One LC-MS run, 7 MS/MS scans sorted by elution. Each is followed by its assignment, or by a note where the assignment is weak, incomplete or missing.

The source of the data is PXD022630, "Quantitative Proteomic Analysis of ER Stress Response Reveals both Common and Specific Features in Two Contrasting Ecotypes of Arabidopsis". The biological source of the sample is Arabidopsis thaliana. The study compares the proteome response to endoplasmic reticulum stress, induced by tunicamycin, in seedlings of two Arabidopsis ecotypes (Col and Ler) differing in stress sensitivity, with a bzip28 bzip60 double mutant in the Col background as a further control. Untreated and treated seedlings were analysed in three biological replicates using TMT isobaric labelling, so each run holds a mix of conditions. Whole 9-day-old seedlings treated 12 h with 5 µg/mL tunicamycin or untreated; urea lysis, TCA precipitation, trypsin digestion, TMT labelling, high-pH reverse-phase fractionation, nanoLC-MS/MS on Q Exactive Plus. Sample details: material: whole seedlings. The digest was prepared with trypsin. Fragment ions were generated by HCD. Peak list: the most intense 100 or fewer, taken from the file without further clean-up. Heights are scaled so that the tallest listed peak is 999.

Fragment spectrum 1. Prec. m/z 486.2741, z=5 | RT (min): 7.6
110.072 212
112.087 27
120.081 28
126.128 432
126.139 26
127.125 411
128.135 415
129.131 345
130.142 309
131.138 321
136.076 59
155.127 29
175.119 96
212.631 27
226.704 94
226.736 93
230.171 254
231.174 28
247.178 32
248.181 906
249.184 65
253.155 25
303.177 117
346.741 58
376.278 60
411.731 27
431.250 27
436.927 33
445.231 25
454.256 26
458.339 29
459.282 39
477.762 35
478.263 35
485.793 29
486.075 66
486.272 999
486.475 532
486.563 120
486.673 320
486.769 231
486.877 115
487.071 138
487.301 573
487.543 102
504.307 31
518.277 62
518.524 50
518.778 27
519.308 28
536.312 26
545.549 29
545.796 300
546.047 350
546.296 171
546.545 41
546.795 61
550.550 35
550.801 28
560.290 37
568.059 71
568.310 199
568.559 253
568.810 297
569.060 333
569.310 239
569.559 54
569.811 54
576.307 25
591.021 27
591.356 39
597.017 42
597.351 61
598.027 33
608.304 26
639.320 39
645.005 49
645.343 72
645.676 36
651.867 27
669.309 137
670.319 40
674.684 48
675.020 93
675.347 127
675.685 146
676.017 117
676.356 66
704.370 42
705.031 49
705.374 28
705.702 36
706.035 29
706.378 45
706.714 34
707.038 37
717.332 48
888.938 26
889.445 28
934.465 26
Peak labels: none
Best match: unassigned

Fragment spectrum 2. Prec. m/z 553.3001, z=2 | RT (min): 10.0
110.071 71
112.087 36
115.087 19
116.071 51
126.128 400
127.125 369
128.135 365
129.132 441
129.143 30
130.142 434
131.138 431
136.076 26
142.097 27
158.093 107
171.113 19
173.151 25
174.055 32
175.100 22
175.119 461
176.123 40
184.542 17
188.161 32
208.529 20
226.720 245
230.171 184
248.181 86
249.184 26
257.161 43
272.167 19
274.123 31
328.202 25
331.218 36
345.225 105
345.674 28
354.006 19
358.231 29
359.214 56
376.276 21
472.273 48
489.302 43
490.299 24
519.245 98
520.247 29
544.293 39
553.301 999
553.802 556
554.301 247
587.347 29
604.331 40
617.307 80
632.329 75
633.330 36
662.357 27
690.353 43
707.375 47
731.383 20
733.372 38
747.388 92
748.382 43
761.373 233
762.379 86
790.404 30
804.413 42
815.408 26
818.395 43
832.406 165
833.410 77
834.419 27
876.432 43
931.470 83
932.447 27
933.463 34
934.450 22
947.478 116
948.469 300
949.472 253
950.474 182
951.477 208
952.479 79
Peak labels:
ion	m/z
imm. R-NH3	112.087
tag reporter	126.128
tag reporter	127.125
tag reporter	128.135
tag reporter	129.132
tag reporter	129.143
tag reporter	130.142
tag reporter	131.138
y1-NH3	158.093
internal AV	171.113
y1	175.119
y1 iso1	176.123
whole tag	230.171
y2-NH3	257.161
internal C(+57.02)L	274.123
y3-NH3	328.202
a1	331.218
y3	345.225
b1	359.214
b2	519.245
b2 iso1	520.247
prec-H2O^2	544.293
prec^2	553.301
prec^2 iso1	553.802
prec^2 iso2	554.301
y5	587.347
a3	604.331
b3	632.329
b3 iso1	633.330
a4	733.372
y6	747.388
y6 iso1	748.382
b4	761.373
b4 iso1	762.379
a5	804.413
b5	832.406
b5 iso1	833.410
b5 iso2	834.419
b6	931.470
Best match: (+229.16)-EC(+57.02)LEAVR
Certainty: 0.90
Modifications: a TMT 6/10/11-plex tag on the N-terminus and carbamidomethylation on C2; Molecular formula: C43[13C]4H81N12[15N]O15S; Mass error: +5.1 ppm

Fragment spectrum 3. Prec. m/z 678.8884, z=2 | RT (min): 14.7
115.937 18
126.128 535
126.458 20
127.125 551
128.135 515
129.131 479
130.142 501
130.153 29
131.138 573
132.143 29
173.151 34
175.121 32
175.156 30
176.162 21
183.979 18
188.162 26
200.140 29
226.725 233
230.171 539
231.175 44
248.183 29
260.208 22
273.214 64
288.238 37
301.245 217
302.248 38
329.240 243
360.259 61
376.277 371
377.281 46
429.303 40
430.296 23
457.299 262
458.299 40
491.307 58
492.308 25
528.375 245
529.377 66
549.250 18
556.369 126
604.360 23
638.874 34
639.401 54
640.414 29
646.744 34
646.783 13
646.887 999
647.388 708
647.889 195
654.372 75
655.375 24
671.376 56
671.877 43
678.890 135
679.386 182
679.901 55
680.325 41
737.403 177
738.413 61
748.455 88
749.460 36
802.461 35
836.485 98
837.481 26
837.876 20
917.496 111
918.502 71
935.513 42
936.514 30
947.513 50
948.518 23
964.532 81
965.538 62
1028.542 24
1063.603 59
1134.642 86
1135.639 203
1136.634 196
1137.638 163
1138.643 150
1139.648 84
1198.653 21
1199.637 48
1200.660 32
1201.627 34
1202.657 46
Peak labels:
ion	m/z
tag reporter	126.128
tag reporter	127.125
tag reporter	128.135
tag reporter	129.131
tag reporter	130.142
tag reporter	131.138
tag reporter iso1	132.143
whole tag	230.171
whole tag iso1	231.175
a1	301.245
a1 iso1	302.248
b1	329.240
y1	376.277
y1 iso1	377.281
a2	429.303
b2	457.299
b2 iso1	458.299
y2	491.307
y2 iso1	492.308
a3	528.375
a3 iso1	529.377
b3	556.369
b4-CH4SO	639.401
b4-CH4SO iso1	640.414
prec-CH4SO^2	646.887
prec-CH4SO^2 iso1	647.388
prec-CH4SO^2 iso2	647.889
y3	654.372
y3 iso1	655.375
prec^2	678.890
prec^2 iso1	679.386
y4-CH4SO	737.403
y4-CH4SO iso1	738.413
b5-CH4SO	802.461
y5-CH4SO	836.485
y5-CH4SO iso1	837.481
b6-CH4SO	917.496
b6-CH4SO iso1	918.502
y6-CH4SO	964.532
y6-CH4SO iso1	965.538
y6	1028.542
Best match: (+229.16)-VQVM(+15.99)YDK(+229.16)
Certainty: 0.95
Modifications: a TMT 6/10/11-plex tag on the N-terminus, oxidation on M4 and a TMT 6/10/11-plex tag on K7; Molecular formula: C55[13C]8H103N11[15N]2O17S; Mass error: +7.2 ppm

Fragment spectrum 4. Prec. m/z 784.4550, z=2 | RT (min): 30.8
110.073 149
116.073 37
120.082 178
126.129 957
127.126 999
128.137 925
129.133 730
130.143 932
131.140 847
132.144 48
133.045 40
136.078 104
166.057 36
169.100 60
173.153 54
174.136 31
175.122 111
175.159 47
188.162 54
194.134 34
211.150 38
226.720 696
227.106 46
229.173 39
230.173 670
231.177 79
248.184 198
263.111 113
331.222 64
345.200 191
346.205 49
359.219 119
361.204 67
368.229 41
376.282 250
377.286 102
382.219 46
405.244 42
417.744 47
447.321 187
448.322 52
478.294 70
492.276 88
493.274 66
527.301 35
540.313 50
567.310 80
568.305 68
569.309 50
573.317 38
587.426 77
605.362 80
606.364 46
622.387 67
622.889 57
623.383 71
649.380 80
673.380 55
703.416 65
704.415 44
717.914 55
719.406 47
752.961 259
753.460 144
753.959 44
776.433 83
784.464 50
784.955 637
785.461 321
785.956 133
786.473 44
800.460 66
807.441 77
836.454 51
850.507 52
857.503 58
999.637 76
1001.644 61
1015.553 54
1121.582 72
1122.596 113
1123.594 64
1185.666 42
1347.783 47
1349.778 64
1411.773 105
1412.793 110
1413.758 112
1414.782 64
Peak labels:
ion	m/z
imm. F	120.082
tag reporter	126.129
tag reporter	127.126
tag reporter	128.137
tag reporter	129.133
tag reporter	130.143
tag reporter	131.140
tag reporter iso1	132.144
whole tag	230.173
whole tag iso1	231.177
b1	345.200
b1 iso1	346.205
y1	376.282
y1 iso1	377.286
y2	447.321
y2 iso1	448.322
b2	492.276
b3	605.362
b3 iso1	606.364
y4	649.380
b4	719.406
prec^2	784.464
b8	1121.582
Best match: (+229.16)-DFLNSISDAK(+229.16)
Certainty: 0.95
Modifications: a TMT 6/10/11-plex tag on the N-terminus and a TMT 6/10/11-plex tag on K10; Molecular formula: C64[13C]8H116N14[15N]2O22; Mass error: +18.8 ppm

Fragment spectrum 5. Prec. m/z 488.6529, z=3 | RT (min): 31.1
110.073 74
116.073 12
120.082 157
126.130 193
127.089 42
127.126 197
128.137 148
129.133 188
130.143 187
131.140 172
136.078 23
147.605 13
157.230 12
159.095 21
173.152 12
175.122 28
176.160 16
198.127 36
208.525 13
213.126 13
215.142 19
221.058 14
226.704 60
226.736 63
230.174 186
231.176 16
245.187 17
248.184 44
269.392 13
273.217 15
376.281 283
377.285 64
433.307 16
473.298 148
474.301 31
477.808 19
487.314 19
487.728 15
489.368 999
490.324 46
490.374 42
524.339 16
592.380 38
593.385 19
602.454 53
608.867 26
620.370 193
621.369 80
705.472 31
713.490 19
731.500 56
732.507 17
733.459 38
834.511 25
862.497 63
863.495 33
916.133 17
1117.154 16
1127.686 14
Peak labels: none
Best match: no confident match

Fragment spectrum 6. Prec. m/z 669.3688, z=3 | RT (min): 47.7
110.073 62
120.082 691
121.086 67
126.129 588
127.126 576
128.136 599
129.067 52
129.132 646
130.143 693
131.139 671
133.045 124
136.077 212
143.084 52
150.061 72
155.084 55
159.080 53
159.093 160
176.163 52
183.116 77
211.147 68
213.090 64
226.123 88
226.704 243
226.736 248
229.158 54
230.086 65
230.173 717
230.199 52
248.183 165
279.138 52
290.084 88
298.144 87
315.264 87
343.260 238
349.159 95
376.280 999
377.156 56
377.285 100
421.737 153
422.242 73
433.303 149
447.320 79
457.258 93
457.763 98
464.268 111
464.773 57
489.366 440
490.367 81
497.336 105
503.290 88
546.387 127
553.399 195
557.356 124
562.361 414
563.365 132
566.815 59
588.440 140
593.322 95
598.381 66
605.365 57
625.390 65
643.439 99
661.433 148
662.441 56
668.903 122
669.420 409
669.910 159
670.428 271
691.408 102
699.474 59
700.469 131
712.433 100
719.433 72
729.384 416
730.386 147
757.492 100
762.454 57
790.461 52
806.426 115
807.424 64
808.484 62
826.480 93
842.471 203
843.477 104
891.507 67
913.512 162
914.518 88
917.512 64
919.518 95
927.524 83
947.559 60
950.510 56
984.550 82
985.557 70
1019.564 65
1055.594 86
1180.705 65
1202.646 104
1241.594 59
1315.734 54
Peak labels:
ion	m/z
tag reporter	126.129
tag reporter	127.126
tag reporter	128.136
tag reporter	129.132
tag reporter	130.143
tag reporter	131.139
imm. C(cam)	133.045
imm. W	159.093
whole tag	230.173
y1	376.280
y1 iso1	377.285
b2	503.290
y2	562.361
y2 iso1	563.365
y3	661.433
y3 iso1	662.441
b4	729.384
b4 iso1	730.386
b5	842.471
b5 iso1	843.477
b6	913.512
b6 iso1	914.518
y5	950.510
b7	984.550
b7 iso1	985.557
b8	1055.594
Best match: (+229.16)-WSPELAAAC(+57.02)EVWK(+229.16) via the M+1 peak
Certainty: 0.90
Modifications: a TMT 6/10/11-plex tag on the N-terminus, carbamidomethylation on C9 and a TMT 6/10/11-plex tag on K13; Molecular formula: C87[13C]8H143N19[15N]2O24S

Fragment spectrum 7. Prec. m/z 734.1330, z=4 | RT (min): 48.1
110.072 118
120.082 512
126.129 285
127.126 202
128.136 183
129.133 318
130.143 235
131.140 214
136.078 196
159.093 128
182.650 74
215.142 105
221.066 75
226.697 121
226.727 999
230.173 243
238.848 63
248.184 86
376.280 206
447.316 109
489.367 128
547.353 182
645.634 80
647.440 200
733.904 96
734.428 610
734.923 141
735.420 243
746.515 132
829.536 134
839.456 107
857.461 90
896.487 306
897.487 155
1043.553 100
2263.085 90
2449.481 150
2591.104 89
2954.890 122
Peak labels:
ion	m/z
imm. H	110.072
imm. F	120.082
tag reporter	126.129
tag reporter	127.126
tag reporter	128.136
tag reporter	129.133
tag reporter	130.143
tag reporter	131.140
imm. Y	136.078
internal LT	215.142
whole tag	230.173
y1	376.280
y2	447.316
b3	547.353
y4	647.440
y5	746.515
y6-CH4SO	829.536
b5	839.456
b6	896.487
b6 iso1	897.487
b7	1043.553
Best match: (+229.16)-AFVYEGFLTELEC(+57.02)DHM(+15.99)VSLAK(+229.16)
Certainty: 0.90
Modifications: a TMT 6/10/11-plex tag on the N-terminus, carbamidomethylation on C13, oxidation on M16 and a TMT 6/10/11-plex tag on K21; Molecular formula: C127[13C]8H207N27[15N]2O39S2; Mass error: +9.3 ppm; Taxon: Arabidopsis thaliana